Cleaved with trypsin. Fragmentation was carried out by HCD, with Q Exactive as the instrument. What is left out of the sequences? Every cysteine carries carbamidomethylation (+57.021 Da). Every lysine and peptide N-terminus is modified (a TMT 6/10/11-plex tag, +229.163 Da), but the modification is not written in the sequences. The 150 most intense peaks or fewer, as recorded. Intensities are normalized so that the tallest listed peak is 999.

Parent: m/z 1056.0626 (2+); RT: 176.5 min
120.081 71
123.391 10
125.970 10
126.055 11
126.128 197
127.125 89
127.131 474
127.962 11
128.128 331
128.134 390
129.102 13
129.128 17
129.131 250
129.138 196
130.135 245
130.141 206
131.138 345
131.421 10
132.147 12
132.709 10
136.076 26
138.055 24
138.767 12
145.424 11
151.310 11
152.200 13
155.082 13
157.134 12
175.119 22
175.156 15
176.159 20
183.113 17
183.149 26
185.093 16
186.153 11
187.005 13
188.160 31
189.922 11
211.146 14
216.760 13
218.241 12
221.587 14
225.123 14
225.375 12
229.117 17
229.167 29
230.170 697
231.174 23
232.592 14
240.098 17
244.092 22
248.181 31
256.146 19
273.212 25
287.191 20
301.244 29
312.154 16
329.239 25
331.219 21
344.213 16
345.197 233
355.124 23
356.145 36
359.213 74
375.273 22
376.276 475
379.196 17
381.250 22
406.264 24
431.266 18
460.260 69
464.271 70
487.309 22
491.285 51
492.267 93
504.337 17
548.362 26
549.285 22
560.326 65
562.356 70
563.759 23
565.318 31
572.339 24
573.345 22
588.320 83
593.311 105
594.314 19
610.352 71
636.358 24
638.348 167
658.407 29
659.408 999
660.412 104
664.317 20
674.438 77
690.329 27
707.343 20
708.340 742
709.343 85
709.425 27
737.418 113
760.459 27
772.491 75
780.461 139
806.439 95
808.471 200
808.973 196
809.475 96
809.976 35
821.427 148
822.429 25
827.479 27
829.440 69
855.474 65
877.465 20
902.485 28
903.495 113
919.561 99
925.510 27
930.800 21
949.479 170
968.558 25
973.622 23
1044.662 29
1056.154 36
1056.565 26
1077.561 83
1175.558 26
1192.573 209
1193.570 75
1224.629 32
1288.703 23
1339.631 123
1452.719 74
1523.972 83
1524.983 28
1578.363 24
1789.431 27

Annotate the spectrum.
376.276 y1 +K
562.356 y2 +W
659.408 y3 +P
772.491 y4 +L
919.561 y5 +F
345.197 b1 +D
492.267 b2 +F
593.311 b3 +T
708.340 b4 +D
821.427 b5 +I
949.479 b6 +Q
1192.573 b8 +QD
1339.631 b9 +F
1452.719 b10 +L
690.329 b4-H2O
1175.558 b8-NH3
464.271 a2
565.318 a3
183.149 internal-LP-CO
211.146 internal-LP
229.117 internal-DI
244.092 internal-QD
120.081 imm(F)
230.170 whole tag
126.128 tag reporter
127.125 tag reporter
127.131 tag reporter
128.128 tag reporter
128.134 tag reporter
129.128 tag reporter
129.131 tag reporter
129.138 tag reporter
130.135 tag reporter
130.141 tag reporter
131.138 tag reporter
231.174 whole tag+i
594.314 b3+i
660.412 y3+i
709.343 b4+i
822.429 b5+i
1193.570 b8+i

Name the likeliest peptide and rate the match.
DFTDIQQDFLPWK
Conf.: firm